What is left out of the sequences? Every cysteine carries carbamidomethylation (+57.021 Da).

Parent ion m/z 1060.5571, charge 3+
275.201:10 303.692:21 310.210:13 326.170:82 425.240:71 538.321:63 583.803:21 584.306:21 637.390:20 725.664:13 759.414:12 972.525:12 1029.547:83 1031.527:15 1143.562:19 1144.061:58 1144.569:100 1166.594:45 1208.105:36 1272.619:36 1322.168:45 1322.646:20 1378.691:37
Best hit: DPLVLVEKPDSFDIFANLHGGGVSGQAGALR [0.90]
Modified residues: none; Calculated monoisotopic mass: 3178.6411 Da; Error: +2.6 ppm; Bonds covered: 9 of 30; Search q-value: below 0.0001; From protein: Small ribosomal subunit protein uS9 (rpsI, A0A9R0U647); Location: 107-137; Organism: Amycolatopsis mediterranei; Neutral mass: 3178.649 Da; Order not shown by the fragments: D1-L3, E7-K8, P9-L18, G21-V23, S24-R31
Matched peaks:
759.414	y8+
972.525	y11+
1029.547	y12+
1166.594	y13+
583.803	y13++
1143.562	y23++
326.170	b3+
425.240	b4+
538.321	b5+
637.390	b6+
310.210	int(PLV)
584.306	y13++ isotope

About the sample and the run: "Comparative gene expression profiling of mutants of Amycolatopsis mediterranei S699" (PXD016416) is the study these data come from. This sample is of Amycolatopsis mediterranei S699 origin. Experimental condition: material: cells. Proteins were proteolysed with trypsin. Tandem mass spectra were obtained on Q Exactive.